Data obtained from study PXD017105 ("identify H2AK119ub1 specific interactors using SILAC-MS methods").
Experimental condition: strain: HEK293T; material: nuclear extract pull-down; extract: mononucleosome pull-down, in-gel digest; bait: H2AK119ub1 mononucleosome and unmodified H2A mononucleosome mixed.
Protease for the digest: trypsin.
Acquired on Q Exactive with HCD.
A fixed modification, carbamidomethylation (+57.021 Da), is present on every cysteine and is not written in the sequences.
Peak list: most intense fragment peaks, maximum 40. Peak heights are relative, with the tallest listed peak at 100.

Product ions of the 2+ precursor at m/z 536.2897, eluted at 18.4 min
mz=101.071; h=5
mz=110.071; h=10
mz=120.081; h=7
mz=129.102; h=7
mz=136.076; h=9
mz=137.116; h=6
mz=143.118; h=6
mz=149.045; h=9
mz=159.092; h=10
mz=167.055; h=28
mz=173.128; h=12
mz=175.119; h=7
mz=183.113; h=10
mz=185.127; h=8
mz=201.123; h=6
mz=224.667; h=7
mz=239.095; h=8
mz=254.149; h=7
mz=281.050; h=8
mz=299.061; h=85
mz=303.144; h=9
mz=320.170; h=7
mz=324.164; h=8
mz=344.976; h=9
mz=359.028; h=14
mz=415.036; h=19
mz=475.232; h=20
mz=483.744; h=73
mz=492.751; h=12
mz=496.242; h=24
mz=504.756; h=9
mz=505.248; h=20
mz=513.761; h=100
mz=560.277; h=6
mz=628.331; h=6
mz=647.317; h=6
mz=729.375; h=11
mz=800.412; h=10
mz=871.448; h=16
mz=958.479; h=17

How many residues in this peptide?
10 residues long.

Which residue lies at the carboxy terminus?
Arginine (R).

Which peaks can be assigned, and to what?
185.13  y(1)
628.33  y(5)
729.38  y(6)
800.41  y(7)
871.45  y(8)
958.48  y(9)
201.12  b(2)
183.11  b(2)-H2O
254.15  b(3)-H2O
173.13  a(2)

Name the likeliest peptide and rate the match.
ISAATNLSER[Label:13C(6)15N(4)]
Estimated probability: 0.99